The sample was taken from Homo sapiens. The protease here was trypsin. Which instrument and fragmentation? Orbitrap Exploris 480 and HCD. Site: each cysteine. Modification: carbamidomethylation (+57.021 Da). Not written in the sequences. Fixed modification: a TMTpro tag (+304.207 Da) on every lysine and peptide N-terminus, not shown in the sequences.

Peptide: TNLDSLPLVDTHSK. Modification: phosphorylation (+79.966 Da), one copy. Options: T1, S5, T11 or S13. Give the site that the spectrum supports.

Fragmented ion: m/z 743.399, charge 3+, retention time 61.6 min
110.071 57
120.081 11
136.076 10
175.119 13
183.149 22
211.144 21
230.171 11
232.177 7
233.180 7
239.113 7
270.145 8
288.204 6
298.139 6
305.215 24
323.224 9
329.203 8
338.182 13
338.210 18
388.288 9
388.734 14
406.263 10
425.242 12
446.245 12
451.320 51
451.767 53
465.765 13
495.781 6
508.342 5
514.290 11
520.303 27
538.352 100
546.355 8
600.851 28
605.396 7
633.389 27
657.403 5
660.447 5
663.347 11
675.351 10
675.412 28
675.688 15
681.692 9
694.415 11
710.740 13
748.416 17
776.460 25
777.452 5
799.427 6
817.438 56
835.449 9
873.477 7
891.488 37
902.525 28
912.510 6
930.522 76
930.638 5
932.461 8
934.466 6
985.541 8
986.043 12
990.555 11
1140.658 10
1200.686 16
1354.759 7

The residue carrying it is S5: TNLDS[+79.9663]LPLVDTHSK. Putting the modification on S5 matches b2 at 520.303, b3 at 633.389 and b4 at 748.416; putting it on T1 does not. The ion evidence from y8^2 at 600.851, y4 at 776.460 and y5 at 891.488 matches a modified S5 and not a modification on T11. The site that agrees with y2 at 538.352, y3 at 675.412 and y5 at 891.488 is S5 and not S13.

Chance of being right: 99%
Identified fragments:
m/z 110.071: H immonium
m/z 183.149: internal-LP-CO
m/z 211.144: internal-LP
m/z 239.113: internal-TH
m/z 305.215: tag ion
m/z 329.203: y3-H2O^2
m/z 338.210: y3^2
m/z 388.734: y4^2
m/z 406.263: b1
m/z 425.242: internal-PLVD
m/z 446.245: y5^2
m/z 451.320: y1
m/z 495.781: y6^2
m/z 520.303: b2
m/z 538.352: y2
m/z 600.851: y8^2
m/z 605.396: a3
m/z 633.389: b3
m/z 657.403: y3-H2O
m/z 663.347: internal-PLVDTH
m/z 675.412: y3
m/z 710.740: precursor-H3PO4^3
m/z 748.416: b4
m/z 776.460: y4
m/z 817.438: b5-H3PO4
m/z 873.477: y5-H2O
m/z 891.488: y5
m/z 930.522: b6-H3PO4
m/z 990.555: y6
m/z 1140.658: b8-H3PO4
m/z 1200.686: y8
m/z 1354.759: b10-H3PO4